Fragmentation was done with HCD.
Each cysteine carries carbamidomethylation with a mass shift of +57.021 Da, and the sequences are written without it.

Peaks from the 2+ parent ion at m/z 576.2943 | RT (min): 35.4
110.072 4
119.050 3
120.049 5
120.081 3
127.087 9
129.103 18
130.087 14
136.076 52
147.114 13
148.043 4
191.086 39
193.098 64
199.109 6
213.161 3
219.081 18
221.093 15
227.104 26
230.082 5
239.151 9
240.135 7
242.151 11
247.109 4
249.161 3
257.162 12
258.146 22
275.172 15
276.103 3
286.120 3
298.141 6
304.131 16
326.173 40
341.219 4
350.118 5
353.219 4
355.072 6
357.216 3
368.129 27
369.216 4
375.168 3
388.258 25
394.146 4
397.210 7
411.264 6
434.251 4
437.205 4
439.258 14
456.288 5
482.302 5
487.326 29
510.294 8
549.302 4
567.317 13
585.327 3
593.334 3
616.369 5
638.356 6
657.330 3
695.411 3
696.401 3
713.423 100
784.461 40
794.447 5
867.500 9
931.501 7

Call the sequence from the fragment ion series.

The precursor, m/z 576.2943 with charge state 2+, has neutral mass 1150.574 Da.

Start at 19.018 (water plus a proton) and follow the y series from the C-terminus:
y1 147.114: +128.096 = K
y2 275.172: +128.058 = Q
y3 388.258: +113.086 = L/I
y4 487.326: +99.068 = V
y5 616.369: +129.043 = E
y6 713.423: +97.054 = P
y7 784.461: +71.038 = A
y8 931.501: +147.040 = M(+15.99)
Mass difference, last y ion to MH+: 220.08 = possibly G + Y

b-ion series, N-terminus onward, starting at 1.007 (a proton):
b2 221.093: +220.086 = possibly G + Y
b3 368.129: +147.036 = M(+15.99)

Partial sequence: [gap 220.086]M(ox)APEVLQK. L stands for leucine or isoleucine, which have the same mass.

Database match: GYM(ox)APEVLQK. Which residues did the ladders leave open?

GY accounts for the 220.086 gap (calc. 220.085).
Peptide mass: 1150.569 Da (calculated).

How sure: 99%
Fragment annotation: 129.103 -> y(1)-18, 130.087 -> y(1)-17, 136.076 -> imm(Y), 147.114 -> y(1), 191.086 -> internal M(ox)A-28, 193.098 -> a(2), 199.109 -> internal PE-28, 213.161 -> internal VL, 219.081 -> internal M(ox)A, 221.093 -> b(2), 227.104 -> internal PE, 242.151 -> internal LQ, 257.162 -> y(2)-18, 258.146 -> y(2)-17, 275.172 -> y(2), 298.141 -> internal APE, 304.131 -> b(3)-64, 326.173 -> internal PEV, 341.219 -> internal VLQ, 350.118 -> b(3)-18, 357.216 -> y(6)^2+, 368.129 -> b(3), 375.168 -> b(4)-64, 388.258 -> y(3), 397.210 -> internal APEV, 439.258 -> internal PEVL, 487.326 -> y(4), 567.317 -> internal PEVLQ, 616.369 -> y(5), 695.411 -> y(6)-18, 696.401 -> y(6)-17, 713.423 -> y(6), 784.461 -> y(7), 867.500 -> y(8)-64, 931.501 -> y(8)